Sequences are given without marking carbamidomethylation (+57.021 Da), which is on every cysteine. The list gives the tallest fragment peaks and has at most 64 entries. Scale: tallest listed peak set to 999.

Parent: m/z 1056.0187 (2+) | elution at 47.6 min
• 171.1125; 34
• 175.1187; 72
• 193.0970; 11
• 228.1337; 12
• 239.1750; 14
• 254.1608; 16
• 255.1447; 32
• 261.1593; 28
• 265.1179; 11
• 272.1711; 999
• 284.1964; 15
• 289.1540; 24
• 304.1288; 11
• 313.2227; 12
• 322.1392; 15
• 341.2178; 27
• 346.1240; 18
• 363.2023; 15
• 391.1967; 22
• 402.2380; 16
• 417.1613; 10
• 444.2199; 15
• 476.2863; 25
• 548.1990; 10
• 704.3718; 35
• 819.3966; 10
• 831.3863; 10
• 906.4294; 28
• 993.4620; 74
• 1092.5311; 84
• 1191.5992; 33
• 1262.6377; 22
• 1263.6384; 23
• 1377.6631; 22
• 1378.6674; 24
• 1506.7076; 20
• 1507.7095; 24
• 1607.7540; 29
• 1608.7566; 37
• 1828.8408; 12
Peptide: GILGYTEDAVVSSDFIGDPR - 0.99
PTMs: none; Molecular formula: C93H143N23O33; Theoretical neutral mass: 2110.0219 Da; Precursor error: +0.5 ppm; Bond coverage: 16 of 19; Protein match: Glyceraldehyde-3-phosphate dehydrogenase (Cthe_0137, A3DBP9); Location: 271-290; Observed mass: 2110.023 Da; Residues the ladder does not order: G1-I2, F15-I16, G17-D18
Assigned peaks: 272.1711 is y2, 1092.5311 is y10, 993.4620 is y9, 175.1187 is y1, 1608.7566 is y15 isotope, 704.3718 is y6, 171.1125 is b2, 1191.5992 is y11, 255.1447 is y2-NH3, 1607.7540 is y15, 261.1593 is int. FI, 906.4294 is y8, 341.2178 is b4, 1378.6674 is y13 isotope, 1507.7095 is y14 isotope, 1263.6384 is y12 isotope, 1262.6377 is y12, 1377.6631 is y13, 1506.7076 is y14, 346.1240 is int. TED, 254.1608 is y2-H2O, 322.1392 is int. GYT, 444.2199 is y4, 284.1964 is b3, 313.2227 is a4, 265.1179 is int. YT, 304.1288 is int. GYT-H2O, 417.1613 is int. TEDA, 819.3966 is y7, 831.3863 is b8-H2O

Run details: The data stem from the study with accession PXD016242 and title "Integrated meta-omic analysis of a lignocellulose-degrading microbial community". Experimental condition: organism: SEM1b microbial consortium (Ruminiclostridium thermocellum, Coprothermobacter proteolyticus, Methanothermobacter thermautotrophicus and others); material: cells from culture; medium: spruce cellulose medium; time: 13 h. Protein cleavage by trypsin. The peptide ions were fragmented by HCD; the mass spectrometer was Q Exactive.